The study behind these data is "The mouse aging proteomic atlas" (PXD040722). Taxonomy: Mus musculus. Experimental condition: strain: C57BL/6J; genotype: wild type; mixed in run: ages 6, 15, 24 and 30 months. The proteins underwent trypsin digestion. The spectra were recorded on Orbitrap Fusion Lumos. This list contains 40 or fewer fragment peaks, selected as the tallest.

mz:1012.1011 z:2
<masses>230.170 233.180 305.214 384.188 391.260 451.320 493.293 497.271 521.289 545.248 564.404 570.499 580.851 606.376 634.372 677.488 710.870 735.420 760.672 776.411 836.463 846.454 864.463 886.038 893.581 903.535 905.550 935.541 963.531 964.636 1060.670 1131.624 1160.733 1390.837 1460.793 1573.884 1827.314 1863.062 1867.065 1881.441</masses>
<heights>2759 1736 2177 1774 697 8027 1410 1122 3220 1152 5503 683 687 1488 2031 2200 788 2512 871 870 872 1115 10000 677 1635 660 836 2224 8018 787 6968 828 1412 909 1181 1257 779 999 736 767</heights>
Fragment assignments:
451.32 → y1 +K[+304.2071]
564.40 → y2 +L
677.49 → y3 +I
1060.67 → y7
521.29 → b2 +[+304.2071]-SE
634.37 → b3 +L
735.42 → b4 +T
864.46 → b5 +E
963.53 → b6 +V
1131.62 → b8 +PA
846.45 → b5-H2O
493.29 → a2
606.38 → a3
836.46 → a5
935.54 → a6
384.19 → int PASQ
497.27 → int PASQI
305.21 → intact tag
Shortlist: {"[+304.2071]-SELTEVPASQILK[+304.2071]": 0.99}
Mods: a TMTpro tag on the N-terminus and a TMTpro tag on K13; Error: +0.9 ppm; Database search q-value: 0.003